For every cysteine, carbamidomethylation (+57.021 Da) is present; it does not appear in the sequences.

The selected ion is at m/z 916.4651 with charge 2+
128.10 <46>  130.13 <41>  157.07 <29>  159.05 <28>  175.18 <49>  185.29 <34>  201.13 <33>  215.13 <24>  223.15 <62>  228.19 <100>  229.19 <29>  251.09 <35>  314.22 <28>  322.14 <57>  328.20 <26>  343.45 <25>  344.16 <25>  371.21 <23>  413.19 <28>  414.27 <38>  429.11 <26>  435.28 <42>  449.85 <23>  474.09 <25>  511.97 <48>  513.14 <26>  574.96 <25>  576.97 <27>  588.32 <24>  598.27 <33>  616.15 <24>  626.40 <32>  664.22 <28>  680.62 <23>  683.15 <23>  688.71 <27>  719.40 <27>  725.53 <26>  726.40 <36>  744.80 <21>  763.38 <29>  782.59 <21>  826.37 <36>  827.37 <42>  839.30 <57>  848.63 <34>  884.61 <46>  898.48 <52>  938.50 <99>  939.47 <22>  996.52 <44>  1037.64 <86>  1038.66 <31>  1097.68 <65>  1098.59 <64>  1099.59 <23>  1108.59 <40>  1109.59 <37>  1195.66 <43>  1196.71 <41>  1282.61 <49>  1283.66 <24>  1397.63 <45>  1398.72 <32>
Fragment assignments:
175.18: y1
598.27: y4
726.40: y5
839.30: y6
938.50: y7
1037.64: y8
1108.59: y9
1195.66: y10
1282.61: y11
1397.63: y12
251.09: b2
322.14: b3
157.07: y1-H2O
782.59: y14-H2O^2
223.15: a2
435.28: y3 or b4
939.47: y7 13C
1038.66: y8 13C
1196.71: y10 13C
1283.66: y11 13C
1398.72: y12 13C
Assignment: SYALDSSAVVIQYPYR
Confidence: firm
Other contenders: -
PTMs: none; Precursor mass error: +0.2 ppm; Bonds covered: 12 of 15; Precursor neutral mass: 1830.916 Da; Residues the ladder does not order: S1-Y2, Y13-Y15

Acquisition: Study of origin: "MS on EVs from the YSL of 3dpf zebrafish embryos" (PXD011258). Species: Danio rerio. Sample details: material: extracellular vesicles. Digest: trypsin. Tandem mass spectra were obtained on LTQ Orbitrap by means of HCD fragmentation. Fragment masses are of low resolution, good to about 0.5 m/z.